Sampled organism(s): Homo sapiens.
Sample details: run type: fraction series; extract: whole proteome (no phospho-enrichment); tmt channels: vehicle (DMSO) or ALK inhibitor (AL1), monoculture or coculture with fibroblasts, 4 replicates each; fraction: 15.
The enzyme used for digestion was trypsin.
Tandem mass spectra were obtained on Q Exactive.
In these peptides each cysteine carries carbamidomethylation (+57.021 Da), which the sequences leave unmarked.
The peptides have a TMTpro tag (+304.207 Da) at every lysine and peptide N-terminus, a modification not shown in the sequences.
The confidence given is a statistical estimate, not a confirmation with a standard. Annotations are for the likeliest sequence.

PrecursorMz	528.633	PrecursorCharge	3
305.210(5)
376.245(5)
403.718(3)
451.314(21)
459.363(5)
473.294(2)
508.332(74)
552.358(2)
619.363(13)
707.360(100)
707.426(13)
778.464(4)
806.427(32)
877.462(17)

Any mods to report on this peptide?
No modification to report.

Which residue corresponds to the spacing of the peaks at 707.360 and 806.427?
Gap 99.067: valine (V), residue mass 99.068.

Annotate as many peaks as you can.
451.314 y1 +K; 508.332 y2 +G; 707.426 y4 +QA; 778.464 y5 +A; 376.245 b1 +A; 707.360 b4 +DSE; 806.427 b5 +V; 877.462 b6 +A; 305.210 whole tag

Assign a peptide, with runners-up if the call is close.
1. ADSEVAQAGK	98%

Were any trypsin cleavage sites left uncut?
Zero missed sites.

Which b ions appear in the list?
b1, b4, b5 and b6.

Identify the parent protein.
E3 ubiquitin-protein ligase TRIM33 (TRIM33, Q9UPN9), residues 1058 to 1067.

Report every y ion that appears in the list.
y1, y2, y4 and y5.